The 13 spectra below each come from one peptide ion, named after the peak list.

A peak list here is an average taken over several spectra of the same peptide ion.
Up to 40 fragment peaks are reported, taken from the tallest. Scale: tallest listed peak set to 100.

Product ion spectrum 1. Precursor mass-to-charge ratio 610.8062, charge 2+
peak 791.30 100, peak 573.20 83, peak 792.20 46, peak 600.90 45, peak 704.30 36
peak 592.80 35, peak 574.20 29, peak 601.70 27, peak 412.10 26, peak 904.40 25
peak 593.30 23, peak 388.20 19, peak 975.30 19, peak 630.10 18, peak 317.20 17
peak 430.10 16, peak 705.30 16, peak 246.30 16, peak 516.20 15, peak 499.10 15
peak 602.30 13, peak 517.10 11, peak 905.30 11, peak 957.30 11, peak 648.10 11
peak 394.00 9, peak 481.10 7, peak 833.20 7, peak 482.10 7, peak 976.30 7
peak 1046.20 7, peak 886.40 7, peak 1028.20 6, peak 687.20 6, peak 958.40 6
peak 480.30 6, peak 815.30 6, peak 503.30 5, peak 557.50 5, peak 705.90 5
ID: GSATLSMGQAAAR, 0.99
Peak identities: y3 or b4 = 317.20; y4 = 388.20; b5-H2O = 412.10; b5 = 430.10; b6-H2O or y5-NH3 = 499.10; y10^2 = 503.30; y5 = 516.20; y6 = 573.20; y6 13C = 574.20; b7 = 648.10; y7 = 704.30; b8 = 705.30; y8 = 791.30; y8 13C = 792.20; b9-H2O = 815.30; b9 = 833.20; y9 or b10 = 904.40; b11-H2O = 957.30; b11 = 975.30; b11 13C = 976.30

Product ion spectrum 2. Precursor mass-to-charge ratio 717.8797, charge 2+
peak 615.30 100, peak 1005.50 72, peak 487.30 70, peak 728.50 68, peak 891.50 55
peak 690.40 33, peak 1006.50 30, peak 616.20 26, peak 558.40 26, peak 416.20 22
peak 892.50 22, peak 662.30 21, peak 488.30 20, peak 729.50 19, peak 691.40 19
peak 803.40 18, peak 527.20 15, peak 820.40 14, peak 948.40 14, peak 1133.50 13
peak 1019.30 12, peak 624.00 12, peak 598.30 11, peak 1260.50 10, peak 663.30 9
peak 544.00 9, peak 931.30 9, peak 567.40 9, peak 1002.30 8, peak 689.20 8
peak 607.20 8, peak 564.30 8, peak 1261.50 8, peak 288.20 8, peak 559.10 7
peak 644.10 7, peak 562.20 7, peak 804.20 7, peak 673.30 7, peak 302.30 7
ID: MGLQNYLQAQIR, 0.99
Peak identities: y2 = 288.20; b3 = 302.30; y3 = 416.20; y4 = 487.30; y4 13C = 488.30; b5-NH3 = 527.20; b5 = 544.00; y9^2 = 567.40; y5-NH3 = 598.30; y5 = 615.30; y5 13C = 616.20; y10^2 = 624.00; b6-H2O = 689.20; y6 = 728.50; y6 13C = 729.50; b7-NH3 = 803.40; b7 = 820.40; y7 = 891.50; y7 13C = 892.50; b8-NH3 = 931.30; b8 = 948.40; b9-NH3 = 1002.30; y8 = 1005.50; y8 13C = 1006.50; b9 = 1019.30; y9 = 1133.50; b11 = 1260.50; b11 13C = 1261.50

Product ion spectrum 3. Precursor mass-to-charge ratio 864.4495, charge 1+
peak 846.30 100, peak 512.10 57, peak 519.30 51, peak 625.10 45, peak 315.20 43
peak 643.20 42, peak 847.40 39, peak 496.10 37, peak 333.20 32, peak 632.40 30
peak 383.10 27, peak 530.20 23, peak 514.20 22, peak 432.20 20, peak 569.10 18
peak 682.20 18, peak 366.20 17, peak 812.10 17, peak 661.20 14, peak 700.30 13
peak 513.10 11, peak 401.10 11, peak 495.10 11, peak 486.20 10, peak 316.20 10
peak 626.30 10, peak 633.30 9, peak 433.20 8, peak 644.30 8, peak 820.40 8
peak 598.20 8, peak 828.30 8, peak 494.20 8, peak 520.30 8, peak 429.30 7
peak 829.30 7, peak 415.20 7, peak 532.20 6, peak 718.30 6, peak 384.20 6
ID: MTISVEGK, 0.99
Peak identities: y3-H2O = 315.20; y3 = 333.20; b4-H2O = 415.20; y4 = 432.20; b5-H2O = 514.20; y5 = 519.30; y5 13C = 520.30; y6 = 632.40; b6-H2O = 643.20; b6-H2O 13C = 644.30; b6 = 661.20; b7-H2O = 700.30

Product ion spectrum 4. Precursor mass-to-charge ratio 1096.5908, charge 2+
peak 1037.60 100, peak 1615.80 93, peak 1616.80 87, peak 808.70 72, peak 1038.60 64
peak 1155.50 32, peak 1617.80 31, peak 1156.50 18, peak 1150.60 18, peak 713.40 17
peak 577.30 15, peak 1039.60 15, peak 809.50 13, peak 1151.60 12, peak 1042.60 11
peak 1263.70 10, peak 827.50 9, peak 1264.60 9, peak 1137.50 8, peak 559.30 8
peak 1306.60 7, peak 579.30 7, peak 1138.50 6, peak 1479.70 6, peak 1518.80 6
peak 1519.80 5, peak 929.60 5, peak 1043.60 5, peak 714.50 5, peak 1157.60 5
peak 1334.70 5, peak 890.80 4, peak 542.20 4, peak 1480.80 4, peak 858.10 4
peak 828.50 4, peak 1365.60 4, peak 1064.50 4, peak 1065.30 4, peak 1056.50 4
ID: M(ox)TTQVPPSALLPLNPEQLAR, 0.90
Peak identities: b5-H2O = 559.30; b5 = 577.30; y6 = 713.40; y6 13C = 714.50; y15^2 = 808.70; y7 = 827.50; y7 13C = 828.50; b9 = 929.60; y9 = 1037.60; y9 13C = 1038.60; b10 = 1042.60; b10 13C = 1043.60; b11-H2O = 1137.50; y10 = 1150.60; y10 13C = 1151.60; b11 = 1155.50; b11 13C = 1156.50; y11 = 1263.70; y11 13C = 1264.60; y12 = 1334.70; b13 = 1365.60; b14 = 1479.70; b14 13C = 1480.80; y14 = 1518.80; y14 13C = 1519.80; y15 = 1615.80; y15 13C = 1616.80

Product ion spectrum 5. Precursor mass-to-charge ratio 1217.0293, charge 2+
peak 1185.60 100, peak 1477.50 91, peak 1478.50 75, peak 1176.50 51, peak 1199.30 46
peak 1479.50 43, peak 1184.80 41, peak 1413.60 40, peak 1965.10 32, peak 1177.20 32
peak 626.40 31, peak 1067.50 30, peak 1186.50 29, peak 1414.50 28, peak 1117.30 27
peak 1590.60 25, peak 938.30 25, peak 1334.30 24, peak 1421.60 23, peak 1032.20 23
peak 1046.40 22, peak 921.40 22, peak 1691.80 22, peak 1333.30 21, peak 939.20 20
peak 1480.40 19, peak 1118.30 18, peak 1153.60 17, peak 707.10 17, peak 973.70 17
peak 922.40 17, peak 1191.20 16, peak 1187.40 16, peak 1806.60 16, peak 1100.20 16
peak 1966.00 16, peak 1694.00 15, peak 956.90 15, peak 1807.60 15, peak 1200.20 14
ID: NGQAVGTNTIGSSEAC(cam)M(ox)LGGM(ox)AM(ox)K, 0.90
Peak identities: y6 = 626.40; b10-H2O = 938.30; y20^2 = 1032.20; y9 = 1046.40; y21^2 = 1067.50; y10 = 1117.30; y10 13C = 1118.30; y12 = 1333.30; y14 = 1477.50; y14 13C = 1478.50; y15 = 1590.60; y16 = 1691.80

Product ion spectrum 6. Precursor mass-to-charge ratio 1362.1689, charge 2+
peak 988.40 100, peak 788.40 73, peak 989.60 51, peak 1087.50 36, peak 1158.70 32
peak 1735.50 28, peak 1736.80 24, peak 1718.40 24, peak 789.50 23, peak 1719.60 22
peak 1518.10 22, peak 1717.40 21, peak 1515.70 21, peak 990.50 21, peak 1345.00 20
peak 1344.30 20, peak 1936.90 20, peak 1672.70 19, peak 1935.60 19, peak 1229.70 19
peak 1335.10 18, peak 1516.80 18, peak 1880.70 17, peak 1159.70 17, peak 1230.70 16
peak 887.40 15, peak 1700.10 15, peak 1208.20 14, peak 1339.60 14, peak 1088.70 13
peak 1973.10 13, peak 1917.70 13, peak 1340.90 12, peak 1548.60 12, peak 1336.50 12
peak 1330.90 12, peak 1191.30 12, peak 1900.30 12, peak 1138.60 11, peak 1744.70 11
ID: NEIC(cam)SFNDDIQGTAAVTVGTLIAASR, 0.90
Peak identities: y8 = 788.40; y8 13C = 789.50; y9 = 887.40; y10 = 988.40; y10 13C = 989.60; y11 = 1087.50; y11 13C = 1088.70; y12 = 1158.70; y12 13C = 1159.70; b10-NH3 = 1191.30; b10 = 1208.20; y13 = 1229.70; y13 13C = 1230.70; b11 = 1336.50; y16 = 1515.70; y16 13C = 1516.80; b14-NH3 = 1548.60; b16 = 1735.50; b18-H2O = 1917.70; b18 = 1935.60; y20 = 1973.10

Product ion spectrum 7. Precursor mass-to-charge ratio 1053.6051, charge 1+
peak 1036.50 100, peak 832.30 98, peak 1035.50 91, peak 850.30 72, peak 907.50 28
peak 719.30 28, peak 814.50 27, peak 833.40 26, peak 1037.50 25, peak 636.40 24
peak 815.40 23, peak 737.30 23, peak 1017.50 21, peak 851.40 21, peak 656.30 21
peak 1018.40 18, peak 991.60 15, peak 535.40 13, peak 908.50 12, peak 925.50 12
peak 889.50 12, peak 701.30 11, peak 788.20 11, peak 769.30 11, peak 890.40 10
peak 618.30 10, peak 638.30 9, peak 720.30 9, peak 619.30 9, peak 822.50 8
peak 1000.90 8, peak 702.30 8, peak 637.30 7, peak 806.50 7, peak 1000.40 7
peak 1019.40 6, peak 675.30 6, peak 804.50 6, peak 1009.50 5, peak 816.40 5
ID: NGIIHTTIGK, 0.99
Peak identities: b5 = 535.40; b6-H2O = 618.30; b6 = 636.40; b6 13C = 637.30; y6-H2O = 638.30; y6 = 656.30; b7-H2O = 719.30; b7-H2O 13C = 720.30; b7 = 737.30; y7 = 769.30; a8 = 822.50; b8-H2O = 832.30; b8-H2O 13C = 833.40; b8 = 850.30; b8 13C = 851.40; b9-H2O = 889.50; b9 = 907.50; b9 13C = 908.50; precursor-H2O = 1035.50; precursor-NH3 = 1036.50

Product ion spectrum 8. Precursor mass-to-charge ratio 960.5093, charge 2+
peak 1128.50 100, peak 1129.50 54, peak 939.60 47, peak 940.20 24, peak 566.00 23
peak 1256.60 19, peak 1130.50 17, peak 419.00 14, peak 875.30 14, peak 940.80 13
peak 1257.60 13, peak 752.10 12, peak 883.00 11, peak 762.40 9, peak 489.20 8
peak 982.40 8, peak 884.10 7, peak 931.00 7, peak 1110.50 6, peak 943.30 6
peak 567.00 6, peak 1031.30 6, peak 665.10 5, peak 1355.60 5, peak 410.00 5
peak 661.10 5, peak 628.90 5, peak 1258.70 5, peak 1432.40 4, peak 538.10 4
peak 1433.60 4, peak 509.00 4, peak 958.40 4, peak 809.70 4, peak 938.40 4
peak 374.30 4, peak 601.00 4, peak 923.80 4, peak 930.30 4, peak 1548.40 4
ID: (ac)-IFDFVKPGVITGDDVQK, 0.99
Peak identities: y3 = 374.30; y4 = 489.20; y12^2 = 628.90; y6 = 661.10; y14^2 = 752.10; y7 = 762.40; y8 = 875.30; y16^2 = 883.00; y10 = 1031.30; y11-H2O = 1110.50; y11 = 1128.50; y11 13C = 1129.50; y12 = 1256.60; y12 13C = 1257.60; y13 = 1355.60

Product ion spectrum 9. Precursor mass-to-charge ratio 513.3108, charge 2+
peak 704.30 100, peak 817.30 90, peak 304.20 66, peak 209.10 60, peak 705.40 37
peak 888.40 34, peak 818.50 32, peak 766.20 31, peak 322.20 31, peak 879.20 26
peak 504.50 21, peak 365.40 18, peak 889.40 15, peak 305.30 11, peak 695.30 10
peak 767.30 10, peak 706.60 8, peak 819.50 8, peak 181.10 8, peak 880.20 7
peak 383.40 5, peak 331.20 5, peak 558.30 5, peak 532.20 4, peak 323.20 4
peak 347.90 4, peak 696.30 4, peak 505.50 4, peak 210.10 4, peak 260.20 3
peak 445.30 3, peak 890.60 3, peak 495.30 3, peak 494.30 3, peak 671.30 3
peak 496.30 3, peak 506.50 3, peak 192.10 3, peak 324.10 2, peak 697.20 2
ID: HAIPLYAIK, 0.99
Peak identities: a2 = 181.10; b2 = 209.10; y2 = 260.20; y5^2 or b3-H2O = 304.20; b3 = 322.20; y3 = 331.20; y4 = 494.30; precursor-H2O^2 = 504.50; b5 = 532.20; b6 = 695.30; b6 13C = 696.30; y6 = 704.30; y6 13C = 705.40; b7 = 766.20; b7 13C = 767.30; y7 = 817.30; b8 = 879.20; b8 13C = 880.20; y8 = 888.40; y8 13C = 889.40

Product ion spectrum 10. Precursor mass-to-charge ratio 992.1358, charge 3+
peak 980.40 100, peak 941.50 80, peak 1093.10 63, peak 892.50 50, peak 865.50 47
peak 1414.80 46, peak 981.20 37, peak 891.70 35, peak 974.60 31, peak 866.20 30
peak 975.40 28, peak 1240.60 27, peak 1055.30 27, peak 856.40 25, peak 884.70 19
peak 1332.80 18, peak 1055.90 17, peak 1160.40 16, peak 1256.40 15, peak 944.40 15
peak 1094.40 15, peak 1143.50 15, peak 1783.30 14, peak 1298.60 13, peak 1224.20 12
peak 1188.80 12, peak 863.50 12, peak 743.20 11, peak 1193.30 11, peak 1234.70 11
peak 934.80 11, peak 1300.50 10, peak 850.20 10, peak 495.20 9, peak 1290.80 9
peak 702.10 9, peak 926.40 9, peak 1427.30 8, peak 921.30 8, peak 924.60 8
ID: HALWEIPDGVDYEDAAVLDPIC(cam)NAYK, 0.90
Peak identities: y4 = 495.20; b15^2 = 856.40; y7 = 865.50; b16^2 = 891.70; b17^2 = 941.50; b8-H2O = 944.40; y8 = 980.40; b19^2 or y19-H2O^2 = 1055.30; b21^2 or y21-H2O^2 = 1160.40; b22^2 = 1240.60; b25^2 = 1414.80

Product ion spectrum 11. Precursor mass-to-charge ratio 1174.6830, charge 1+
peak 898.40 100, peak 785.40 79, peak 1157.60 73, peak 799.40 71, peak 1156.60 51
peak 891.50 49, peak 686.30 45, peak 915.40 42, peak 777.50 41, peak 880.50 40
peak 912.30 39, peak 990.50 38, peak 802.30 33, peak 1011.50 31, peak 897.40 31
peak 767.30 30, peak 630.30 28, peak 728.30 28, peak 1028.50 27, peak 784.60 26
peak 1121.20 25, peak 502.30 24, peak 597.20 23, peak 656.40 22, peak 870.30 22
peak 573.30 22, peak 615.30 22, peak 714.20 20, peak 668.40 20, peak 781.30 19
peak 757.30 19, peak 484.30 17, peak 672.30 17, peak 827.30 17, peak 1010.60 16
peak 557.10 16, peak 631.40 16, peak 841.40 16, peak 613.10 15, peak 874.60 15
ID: LAVNFGAEILK, 0.99
Peak identities: y4-H2O = 484.30; y4 = 502.30; y5 = 573.30; y6 = 630.30; y7 = 777.50; b8 = 802.30; y8 = 891.50; b9-H2O = 897.40; b9-NH3 = 898.40; b9 = 915.40; y9 = 990.50; b10-H2O = 1010.60; b10-NH3 = 1011.50; b10 = 1028.50; precursor-H2O = 1156.60; precursor-NH3 = 1157.60

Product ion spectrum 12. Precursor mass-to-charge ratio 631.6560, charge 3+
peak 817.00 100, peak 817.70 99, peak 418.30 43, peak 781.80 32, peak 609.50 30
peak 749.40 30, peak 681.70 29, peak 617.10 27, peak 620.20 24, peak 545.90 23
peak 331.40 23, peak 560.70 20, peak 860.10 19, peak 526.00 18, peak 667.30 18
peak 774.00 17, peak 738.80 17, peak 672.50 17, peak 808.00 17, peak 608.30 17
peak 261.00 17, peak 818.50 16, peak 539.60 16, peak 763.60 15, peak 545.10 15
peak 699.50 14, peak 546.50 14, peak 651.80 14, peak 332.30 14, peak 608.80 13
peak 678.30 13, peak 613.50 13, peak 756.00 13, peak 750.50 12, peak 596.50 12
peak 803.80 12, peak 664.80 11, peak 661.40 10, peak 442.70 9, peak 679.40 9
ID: LFPDSTLGNAQAM(ox)ISGVR, 0.90
Peak identities: b2 = 261.00; y3 or b6^2 = 331.40; y4 = 418.30; y11^2 = 560.70; y12^2 = 617.10; b6 or y6-NH3 = 661.40; y13^2 = 667.30; y6 = 678.30; y7 = 749.40; y7 13C = 750.50; b15^2 = 781.80; y16^2 = 817.00; b17^2 = 860.10

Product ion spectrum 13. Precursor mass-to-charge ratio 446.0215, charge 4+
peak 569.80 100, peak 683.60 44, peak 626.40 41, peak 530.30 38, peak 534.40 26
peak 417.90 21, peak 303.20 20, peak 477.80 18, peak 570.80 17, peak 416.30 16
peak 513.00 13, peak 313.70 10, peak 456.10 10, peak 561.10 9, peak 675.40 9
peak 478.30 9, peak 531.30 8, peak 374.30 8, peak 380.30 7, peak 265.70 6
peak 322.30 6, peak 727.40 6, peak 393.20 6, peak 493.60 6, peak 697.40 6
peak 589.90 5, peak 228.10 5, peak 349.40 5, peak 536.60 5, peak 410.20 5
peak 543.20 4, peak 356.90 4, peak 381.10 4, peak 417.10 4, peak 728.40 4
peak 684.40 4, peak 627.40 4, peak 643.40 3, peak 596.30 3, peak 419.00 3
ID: KVLDSKPSVLALNIQR, 0.99
Peak identities: b2 = 228.10; y2 = 303.20; y3 = 416.30; y3 13C = 417.10; b4 or b13^3 = 456.10; b9^2 = 477.80; y4 = 530.30; y4 13C = 531.30; b10^2 = 534.40; b5 = 543.20; b11-H2O^2 = 561.10; b11^2 = 569.80; b12^2 = 626.40; y5 = 643.40; b13^2 = 683.60; y6-NH3 = 697.40

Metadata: The sample was prepared from Escherichia coli. MS2 fragmentation method: CID. Fragment masses are of low resolution, good to about 0.5 m/z.